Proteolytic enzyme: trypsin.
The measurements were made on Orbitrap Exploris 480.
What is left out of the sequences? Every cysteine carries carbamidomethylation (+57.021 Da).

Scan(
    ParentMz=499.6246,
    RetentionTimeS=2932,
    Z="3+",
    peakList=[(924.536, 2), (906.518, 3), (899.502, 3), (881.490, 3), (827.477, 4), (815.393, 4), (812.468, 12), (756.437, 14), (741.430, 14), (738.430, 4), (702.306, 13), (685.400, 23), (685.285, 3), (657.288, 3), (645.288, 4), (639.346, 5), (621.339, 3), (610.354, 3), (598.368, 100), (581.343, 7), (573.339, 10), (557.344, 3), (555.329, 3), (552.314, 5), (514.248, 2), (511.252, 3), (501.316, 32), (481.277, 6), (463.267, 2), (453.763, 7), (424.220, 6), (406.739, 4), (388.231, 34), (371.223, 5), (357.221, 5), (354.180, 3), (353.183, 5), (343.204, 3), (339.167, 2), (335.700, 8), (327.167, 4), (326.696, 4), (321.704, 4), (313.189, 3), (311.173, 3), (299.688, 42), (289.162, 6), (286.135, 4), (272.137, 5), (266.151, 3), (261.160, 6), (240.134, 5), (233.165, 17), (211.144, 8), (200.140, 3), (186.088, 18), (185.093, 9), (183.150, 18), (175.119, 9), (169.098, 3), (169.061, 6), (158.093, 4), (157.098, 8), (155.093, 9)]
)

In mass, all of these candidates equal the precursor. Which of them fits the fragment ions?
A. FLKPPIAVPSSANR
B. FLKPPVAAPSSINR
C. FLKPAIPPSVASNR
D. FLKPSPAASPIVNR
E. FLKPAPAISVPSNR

D
b and y ions matched in the spectrum: 3 for A, 3 for B, 4 for C, 19 for D and 4 for E.

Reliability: confident
Peak assignments: {"157.098": "internal-PS-CO", "158.093": "y1-NH3", "169.098": "internal-PA", "175.119": "y1", "183.150": "internal-PI-CO", "185.093": "internal-PS", "211.144": "internal-PI", "233.165": "a2", "240.134": "internal-PAA", "261.160": "b2", "272.137": "y2-NH3", "289.162": "y2", "299.688": "y5^2", "313.189": "internal-KPS", "326.696": "b6-H2O^2", "327.167": "internal-SPAA", "335.700": "b6^2", "343.204": "y6^2", "353.183": "internal-PSPA", "371.223": "b7^2", "388.231": "y3", "406.739": "b8^2", "424.220": "internal-PSPAA", "453.763": "y9-H2O^2", "501.316": "y4", "511.252": "internal-PSPAAS", "573.339": "b5", "581.343": "y5-NH3", "598.368": "y5", "685.400": "y6", "738.430": "y7-H2O", "741.430": "b7", "756.437": "y7", "812.468": "b8", "827.477": "y8", "881.490": "b9-H2O", "899.502": "b9", "906.518": "y9-H2O", "924.536": "y9"}